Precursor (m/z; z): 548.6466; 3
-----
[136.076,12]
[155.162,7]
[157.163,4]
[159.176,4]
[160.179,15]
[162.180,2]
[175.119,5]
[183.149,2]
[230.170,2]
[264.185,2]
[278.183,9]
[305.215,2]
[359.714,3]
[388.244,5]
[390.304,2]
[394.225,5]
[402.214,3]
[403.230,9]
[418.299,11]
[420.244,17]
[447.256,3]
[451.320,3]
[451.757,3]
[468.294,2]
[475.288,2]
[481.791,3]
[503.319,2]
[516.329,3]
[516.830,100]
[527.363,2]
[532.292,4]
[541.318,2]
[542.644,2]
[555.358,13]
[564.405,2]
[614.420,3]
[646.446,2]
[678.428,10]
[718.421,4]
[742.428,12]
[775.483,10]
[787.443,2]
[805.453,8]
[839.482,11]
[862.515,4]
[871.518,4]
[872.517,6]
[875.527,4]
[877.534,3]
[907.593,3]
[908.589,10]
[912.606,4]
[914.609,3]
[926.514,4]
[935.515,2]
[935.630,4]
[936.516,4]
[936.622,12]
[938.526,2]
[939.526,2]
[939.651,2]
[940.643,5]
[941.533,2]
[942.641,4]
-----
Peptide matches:
1) [TMTpro]-IHYSPPLPM[Oxidation]LR: confident
Modifications: a TMTpro tag on the N-terminus and oxidation on M9
Formula: C70[13C]7H123N17[15N]2O18S
Explained intensity: 41%
Backbone bonds with an ion: 7 of 10
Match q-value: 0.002
Protein: Amine oxidase [flavin-containing] B (Maob, Q8BW75)
Residues: 272-282
Measured neutral mass: 1642.918 Da
Fragment matches:
-----
[136.076,12] "Y immonium"
[155.162,7] "?"
[157.163,4] "?"
[159.176,4] "?"
[160.179,15] "?"
[162.180,2] "?"
[175.119,5] "y1"
[183.149,2] "?"
[230.170,2] "?"
[264.185,2] "?"
[278.183,9] "b2++"
[305.215,2] "cleaved tag"
[359.714,3] "b3++"
[388.244,5] "y7-CH4SO++"
[390.304,2] "a1"
[394.225,5] "b4-H2O++"
[402.214,3] "?"
[403.230,9] "b4++"
[418.299,11] "b1"
[420.244,17] "y7++"
[447.256,3] "?"
[451.320,3] "?"
[451.757,3] "b5++"
[468.294,2] "y4-CH4SO"
[475.288,2] "?"
[481.791,3] "?"
[503.319,2] "?"
[516.329,3] "?"
[516.830,100] "?"
[527.363,2] "a2"
[532.292,4] "y4"
[541.318,2] "?"
[542.644,2] "parent-H2O+++"
[555.358,13] "b2"
[564.405,2] "?"
[614.420,3] "?"
[646.446,2] "?"
[678.428,10] "y6-CH4SO"
[718.421,4] "b3"
[742.428,12] "y6"
[775.483,10] "y7-CH4SO"
[787.443,2] "b4-H2O"
[805.453,8] "b4"
[839.482,11] "y7"
[862.515,4] "y8-CH4SO"
[871.518,4] "?"
[872.517,6] "?"
[875.527,4] "?"
[877.534,3] "?"
[907.593,3] "?"
[908.589,10] "?"
[912.606,4] "?"
[914.609,3] "?"
[926.514,4] "y8"
[935.515,2] "?"
[935.630,4] "?"
[936.516,4] "?"
[936.622,12] "?"
[938.526,2] "?"
[939.526,2] "?"
[939.651,2] "?"
[940.643,5] "?"
[941.533,2] "?"
[942.641,4] "?"
-----

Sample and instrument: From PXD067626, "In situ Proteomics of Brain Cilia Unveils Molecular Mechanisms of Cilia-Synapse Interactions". The sample under study is from Mus musculus. The sample: extract: streptavidin-enriched biotinylated proteins; fraction: fraction 11. Enzyme: trypsin. The peptide ions were fragmented by HCD.